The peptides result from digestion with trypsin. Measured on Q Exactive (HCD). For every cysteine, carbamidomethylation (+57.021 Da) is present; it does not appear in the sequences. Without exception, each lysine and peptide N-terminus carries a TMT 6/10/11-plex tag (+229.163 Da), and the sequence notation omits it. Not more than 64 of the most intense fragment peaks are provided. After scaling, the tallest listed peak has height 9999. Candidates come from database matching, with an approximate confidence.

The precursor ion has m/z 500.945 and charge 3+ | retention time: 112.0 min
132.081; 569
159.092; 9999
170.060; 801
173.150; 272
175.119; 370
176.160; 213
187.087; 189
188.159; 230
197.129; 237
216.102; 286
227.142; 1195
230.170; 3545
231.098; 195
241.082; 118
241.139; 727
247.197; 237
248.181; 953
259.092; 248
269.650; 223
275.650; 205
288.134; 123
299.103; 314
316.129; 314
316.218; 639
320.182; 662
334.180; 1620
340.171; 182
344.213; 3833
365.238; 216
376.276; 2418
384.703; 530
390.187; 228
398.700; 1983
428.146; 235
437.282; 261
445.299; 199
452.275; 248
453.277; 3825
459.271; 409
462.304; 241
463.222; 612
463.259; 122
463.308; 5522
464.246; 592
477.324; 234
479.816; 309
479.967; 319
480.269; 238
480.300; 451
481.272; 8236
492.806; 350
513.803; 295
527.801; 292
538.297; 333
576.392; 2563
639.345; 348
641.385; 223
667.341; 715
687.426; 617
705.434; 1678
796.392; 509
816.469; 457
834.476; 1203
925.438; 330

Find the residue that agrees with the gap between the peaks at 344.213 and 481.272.
The residue mass of histidine (H) is 137.059, which matches the gap of 137.059.

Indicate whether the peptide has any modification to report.
No, none.

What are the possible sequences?
NHWEELSK
Confidence: 0.99
Lower-ranked matches: n/a

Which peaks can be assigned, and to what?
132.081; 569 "?"
159.092; 9999 "imm W"
170.060; 801 "?"
173.150; 272 "?"
175.119; 370 "?"
176.160; 213 "?"
187.087; 189 "?"
188.159; 230 "?"
197.129; 237 "?"
216.102; 286 "?"
227.142; 1195 "?"
230.170; 3545 "cleaved tag"
231.098; 195 "EE-CO internal"
241.082; 118 "EE-H2O internal"
241.139; 727 "b2++"
247.197; 237 "?"
248.181; 953 "?"
259.092; 248 "EE internal"
269.650; 223 "?"
275.650; 205 "?"
288.134; 123 "WE-CO internal"
299.103; 314 "?"
316.129; 314 "WE internal"
316.218; 639 "a1"
320.182; 662 "?"
334.180; 1620 "b3++"
340.171; 182 "?"
344.213; 3833 "b1"
365.238; 216 "?"
376.276; 2418 "y1"
384.703; 530 "?"
390.187; 228 "b4-NH3++"
398.700; 1983 "b4++"
428.146; 235 "?"
437.282; 261 "?"
445.299; 199 "y2-H2O"
452.275; 248 "?"
453.277; 3825 "a2"
459.271; 409 "?"
462.304; 241 "?"
463.222; 612 "b5++"
463.259; 122 "b2-H2O"
463.308; 5522 "y2"
464.246; 592 "b2-NH3"
477.324; 234 "?"
479.816; 309 "?"
479.967; 319 "?"
480.269; 238 "?"
480.300; 451 "?"
481.272; 8236 "b2"
492.806; 350 "?"
513.803; 295 "?"
527.801; 292 "?"
538.297; 333 "?"
576.392; 2563 "y3"
639.345; 348 "?"
641.385; 223 "?"
667.341; 715 "?"
687.426; 617 "y4-H2O"
705.434; 1678 "y4"
796.392; 509 "b4"
816.469; 457 "y5-H2O"
834.476; 1203 "y5"
925.438; 330 "b5"

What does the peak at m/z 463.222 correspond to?
At m/z 463.222 the ion is b5++, which denotes the first 5 residues (NHWEE), charge 2+.

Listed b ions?
b1, b2, b3, b4 and b5.

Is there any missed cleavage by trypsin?
No site was missed.